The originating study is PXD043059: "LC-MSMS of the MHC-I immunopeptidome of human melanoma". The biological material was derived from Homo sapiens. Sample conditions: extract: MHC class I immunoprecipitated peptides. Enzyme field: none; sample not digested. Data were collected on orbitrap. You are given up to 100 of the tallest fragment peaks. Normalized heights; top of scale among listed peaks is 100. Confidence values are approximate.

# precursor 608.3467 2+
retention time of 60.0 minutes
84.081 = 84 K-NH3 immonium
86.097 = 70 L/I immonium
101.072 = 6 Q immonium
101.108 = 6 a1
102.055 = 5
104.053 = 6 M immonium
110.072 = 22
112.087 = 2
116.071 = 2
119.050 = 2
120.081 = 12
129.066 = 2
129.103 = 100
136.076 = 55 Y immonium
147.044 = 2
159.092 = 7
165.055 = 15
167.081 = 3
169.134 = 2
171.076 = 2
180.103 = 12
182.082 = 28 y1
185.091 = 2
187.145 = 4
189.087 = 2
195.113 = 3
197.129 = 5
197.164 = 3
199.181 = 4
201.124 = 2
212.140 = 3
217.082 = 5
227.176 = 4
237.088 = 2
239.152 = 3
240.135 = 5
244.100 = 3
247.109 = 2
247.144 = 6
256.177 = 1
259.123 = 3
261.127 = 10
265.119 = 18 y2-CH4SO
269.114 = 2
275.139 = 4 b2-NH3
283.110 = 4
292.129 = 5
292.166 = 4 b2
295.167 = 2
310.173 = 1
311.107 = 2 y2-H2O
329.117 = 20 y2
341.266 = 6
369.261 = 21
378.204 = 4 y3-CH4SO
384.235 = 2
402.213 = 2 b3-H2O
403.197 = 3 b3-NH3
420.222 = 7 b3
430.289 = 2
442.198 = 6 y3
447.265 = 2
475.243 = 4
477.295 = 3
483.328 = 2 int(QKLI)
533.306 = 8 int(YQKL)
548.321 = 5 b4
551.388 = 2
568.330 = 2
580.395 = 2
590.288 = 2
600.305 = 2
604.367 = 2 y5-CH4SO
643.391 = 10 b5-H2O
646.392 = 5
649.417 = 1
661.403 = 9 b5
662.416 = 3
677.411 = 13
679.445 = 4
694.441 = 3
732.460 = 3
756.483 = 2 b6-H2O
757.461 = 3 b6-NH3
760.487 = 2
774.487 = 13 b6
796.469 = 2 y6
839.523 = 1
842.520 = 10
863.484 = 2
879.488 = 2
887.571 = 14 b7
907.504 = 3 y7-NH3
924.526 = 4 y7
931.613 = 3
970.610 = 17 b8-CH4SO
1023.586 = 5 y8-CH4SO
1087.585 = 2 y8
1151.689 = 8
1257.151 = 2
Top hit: KYQKLILM[+15.9949]Y (secure, 99%)
Modified residues: oxidation on M8
Calculated mass: 1214.6733 Da
Bond coverage: 8 of 8
Species: Homo sapiens
Order taken from the database: none